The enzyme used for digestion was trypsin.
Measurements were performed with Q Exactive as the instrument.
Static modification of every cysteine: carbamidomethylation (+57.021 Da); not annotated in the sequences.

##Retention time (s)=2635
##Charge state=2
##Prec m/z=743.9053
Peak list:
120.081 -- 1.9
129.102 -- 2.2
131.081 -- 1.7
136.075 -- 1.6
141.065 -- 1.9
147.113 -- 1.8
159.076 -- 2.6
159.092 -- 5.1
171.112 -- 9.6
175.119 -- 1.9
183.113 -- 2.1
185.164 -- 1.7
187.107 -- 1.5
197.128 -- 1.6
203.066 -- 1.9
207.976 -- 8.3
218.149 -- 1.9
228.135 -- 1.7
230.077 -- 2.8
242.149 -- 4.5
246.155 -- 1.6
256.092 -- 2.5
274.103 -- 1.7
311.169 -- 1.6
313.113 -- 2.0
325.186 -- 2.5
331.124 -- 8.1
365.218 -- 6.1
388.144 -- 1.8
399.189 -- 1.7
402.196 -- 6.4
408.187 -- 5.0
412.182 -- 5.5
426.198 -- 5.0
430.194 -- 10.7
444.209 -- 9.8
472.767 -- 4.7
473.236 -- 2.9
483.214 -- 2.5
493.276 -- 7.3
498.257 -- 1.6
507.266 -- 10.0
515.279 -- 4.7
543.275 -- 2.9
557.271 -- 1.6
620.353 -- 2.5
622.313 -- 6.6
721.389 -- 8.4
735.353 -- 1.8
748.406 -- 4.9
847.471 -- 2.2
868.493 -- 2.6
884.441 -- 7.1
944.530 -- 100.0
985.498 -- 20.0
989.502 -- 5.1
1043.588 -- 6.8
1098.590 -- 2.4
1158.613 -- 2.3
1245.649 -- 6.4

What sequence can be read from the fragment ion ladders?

With m/z 743.9053 and charge 2+, the precursor has a neutral mass of 1485.796 Da.

Reading the y ions from the C-terminus, with water plus a proton (19.018) as the start:
y1 175.119: +156.101 = R
y ion 507.266: +332.147 = an unread stretch
y ion 620.353: +113.087 = L/I
y ion 748.406: +128.053 = Q
y ion 847.471: +99.065 = V
y ion 944.530: +97.059 = P
y ion 1043.588: +99.058 = V
y ion 1158.613: +115.025 = D
y ion 1245.649: +87.036 = S
Interval from the last y ion to the full peptide (MH+): 241.15 = maybe L/I + Q; order not shown

b series, read from the N-terminus, starting from a proton (1.007):
b2 171.112: +170.105 = maybe A + V, or G + L/I; order not shown
b3 242.149: +71.037 = A
b5 444.209: +202.060 = maybe A + M, or D + S; order not shown
b6 543.275: +99.066 = V

That gives (170.105 Da)ASDVPVQL(332.147 Da)R; these steps do not settle the rest. Mass does not tell L from I, so L stands for either.

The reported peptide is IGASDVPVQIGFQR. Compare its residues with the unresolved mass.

IG weighs 170.106, for the gap of 170.105.
GFQ weighs 332.148, for the gap of 332.147.
Calculated mass 1485.794 Da; observed 1485.796 Da.

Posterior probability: 0.99
Peak annotations: 120.081 [F immonium], 171.112 [b2+], 175.119 [y1+], 197.128 [internal VP], 203.066 [internal SD], 228.135 [internal VQ], 242.149 [b3+], 311.169 [b4-H2O+], 325.186 [internal PVQ], 399.189 [internal SDVP], 426.198 [b5-H2O+], 444.209 [b5+], 472.767 [y8++], 507.266 [y4+], 515.279 [a6+], 543.275 [b6+], 620.353 [y5+], 622.313 [b7-H2O+], 721.389 [b8-H2O+], 748.406 [y6+], 847.471 [y7+], 944.530 [y8+], 1043.588 [y9+], 1158.613 [y10+], 1245.649 [y11+]
Likely interfering peptide: ASDGGITYVEGAFAK (2+), giving 147.113 [y1+], 159.076 [b2+], 218.149 [y2+], 274.103 [b3+], 331.124 [b4+], 365.218 [y3+], 388.144 [b5+], 493.276 [y5+], 985.498 [y9+]